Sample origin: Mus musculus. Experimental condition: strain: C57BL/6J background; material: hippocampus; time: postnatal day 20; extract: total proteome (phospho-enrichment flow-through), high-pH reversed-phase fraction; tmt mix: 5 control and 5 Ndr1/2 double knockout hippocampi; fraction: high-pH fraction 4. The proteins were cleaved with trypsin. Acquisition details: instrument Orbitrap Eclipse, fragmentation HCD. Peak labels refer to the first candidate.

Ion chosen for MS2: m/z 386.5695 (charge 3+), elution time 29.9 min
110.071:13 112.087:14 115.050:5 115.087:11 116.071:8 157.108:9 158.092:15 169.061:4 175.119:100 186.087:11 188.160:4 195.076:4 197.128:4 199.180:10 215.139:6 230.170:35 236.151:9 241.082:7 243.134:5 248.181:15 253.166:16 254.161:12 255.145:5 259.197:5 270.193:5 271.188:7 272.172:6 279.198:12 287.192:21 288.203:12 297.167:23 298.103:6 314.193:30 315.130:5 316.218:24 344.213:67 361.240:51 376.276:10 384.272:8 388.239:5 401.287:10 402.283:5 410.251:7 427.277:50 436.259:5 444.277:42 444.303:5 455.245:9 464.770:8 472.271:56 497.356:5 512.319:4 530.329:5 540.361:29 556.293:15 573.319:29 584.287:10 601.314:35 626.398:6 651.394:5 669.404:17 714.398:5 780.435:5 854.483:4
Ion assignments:
ion	m/z
y1	175.119
y3	444.303
y4²⁺	279.198
y7²⁺	436.259
b1	287.192
b2	344.213
b3	472.271
b4	601.314
b5	714.398
y1-H2O	157.108
y1-NH3	158.092
y2-NH3	314.193
y3-NH3	427.277
y4-NH3	540.361
y5-NH3	669.404
y7-NH3	854.483
b3-NH3	455.245
b4-NH3	584.287
a1	259.197
a2	316.218
a3	444.277
a4	573.319
int(GQ)	186.087
int(EL-CO)	215.139
int(EL)	243.134
int(IR)	270.193
int(GQE)	315.130
int(ELIR)	512.319
immonium R-NH3	112.087
cleaved tag	230.170
Possible identities:
1) (tmt)-GGQELIRR, 99%
Elemental formula: C46[13C]4H89N16[15N]O14 | Backbone bonds with an ion: 6 of 7 | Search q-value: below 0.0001 | Neutral mass: 1156.687 Da